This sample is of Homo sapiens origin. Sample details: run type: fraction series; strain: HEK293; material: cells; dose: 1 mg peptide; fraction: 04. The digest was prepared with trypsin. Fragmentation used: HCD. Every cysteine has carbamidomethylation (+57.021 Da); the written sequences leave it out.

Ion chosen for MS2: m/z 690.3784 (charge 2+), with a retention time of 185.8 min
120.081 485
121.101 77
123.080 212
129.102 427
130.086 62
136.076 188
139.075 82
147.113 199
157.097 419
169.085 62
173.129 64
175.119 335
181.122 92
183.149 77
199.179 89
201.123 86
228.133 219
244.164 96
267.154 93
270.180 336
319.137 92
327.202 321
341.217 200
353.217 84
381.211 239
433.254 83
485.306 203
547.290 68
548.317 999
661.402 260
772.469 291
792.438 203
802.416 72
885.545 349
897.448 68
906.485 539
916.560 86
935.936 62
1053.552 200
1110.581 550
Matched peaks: 175.119 (y1 +R) | 548.317 (y4 +PYL) | 661.402 (y5 +I) | 792.438 (y6 +M) | 906.485 (y7 +N) | 1053.552 (y8 +F) | 1110.581 (y9 +G) | 157.097 (b1 +[Carbamyl]-L) | 270.180 (b2 +L) | 327.202 (b3 +G) | 433.254 (y3-H2O) | 129.102 (a1) | 319.137 (int GFN) | 120.081 (imm(F)) | 136.076 (imm(Y))
Candidate: [Carbamyl]-LLGFNMIPYLR
Assignment confidence: 0.99
Not ruled out: n/a
Modified residues: carbamylation on the N-terminus; Chemical formula: C65H102N16O15S; Bonds covered: 8 of 10; Source protein: Kinetochore-associated protein 1 (KNTC1, P50748); Protein positions: 1986-1996